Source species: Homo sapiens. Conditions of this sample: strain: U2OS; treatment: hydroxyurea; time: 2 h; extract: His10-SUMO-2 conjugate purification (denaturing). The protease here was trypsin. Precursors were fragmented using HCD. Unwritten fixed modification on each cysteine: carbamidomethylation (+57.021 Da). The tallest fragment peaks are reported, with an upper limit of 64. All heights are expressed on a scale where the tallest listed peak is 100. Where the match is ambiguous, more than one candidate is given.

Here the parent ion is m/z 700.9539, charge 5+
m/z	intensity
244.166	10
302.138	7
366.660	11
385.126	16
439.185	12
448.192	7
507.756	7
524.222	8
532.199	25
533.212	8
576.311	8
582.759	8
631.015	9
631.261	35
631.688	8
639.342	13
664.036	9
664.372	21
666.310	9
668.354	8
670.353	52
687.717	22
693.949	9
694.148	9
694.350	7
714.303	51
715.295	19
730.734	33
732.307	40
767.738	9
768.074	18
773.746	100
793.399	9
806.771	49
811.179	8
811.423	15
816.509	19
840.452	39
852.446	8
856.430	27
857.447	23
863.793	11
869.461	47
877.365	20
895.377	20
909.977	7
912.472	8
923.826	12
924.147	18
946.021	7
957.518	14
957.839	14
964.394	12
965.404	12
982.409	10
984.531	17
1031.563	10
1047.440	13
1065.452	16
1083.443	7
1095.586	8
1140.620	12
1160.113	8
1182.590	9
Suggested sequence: SHCFVTYSTVEEAVATRTALHGVKWPQSNPK
Certainty: confident
Formula: C155H238N44O47S | Protein: Apoptotic chromatin condensation inducer in the nucleus (ACIN1, Q9UKV3) | Residues: 1050-1080 | Organism: Homo sapiens | Order not shown by the fragments: S1-C3, A15-L20, G22-V23, P26-N29, P30-K31
Peak labels:
- 244.166: y2+
- 366.660: b6++
- 385.126: b3+
- 439.185: b7-H2O++
- 448.192: b7++
- 532.199: b4+
- 582.759: b10-H2O++
- 631.015: y17+++
- 631.261: b5+
- 639.342: y11++
- 664.036: y18+++
- 664.372: y18+++ 13C
- 670.353: y6+
- 687.717: y19+++
- 714.303: b6-H2O+
- 730.734: y20+++
- 732.307: b6+
- 773.746: y21+++
- 806.771: y22+++
- 840.452: y23+++
- 856.430: y7+
- 869.461: y24+++
- 877.365: b7-H2O+
- 895.377: b7+
- 946.021: y17++
- 964.394: b8-H2O+
- 965.404: b8-H2O+ 13C
- 982.409: b8+
- 984.531: y8+
- 1065.452: b9-H2O+
- 1095.586: y20++
- 1140.620: y10+
- 1160.113: y21++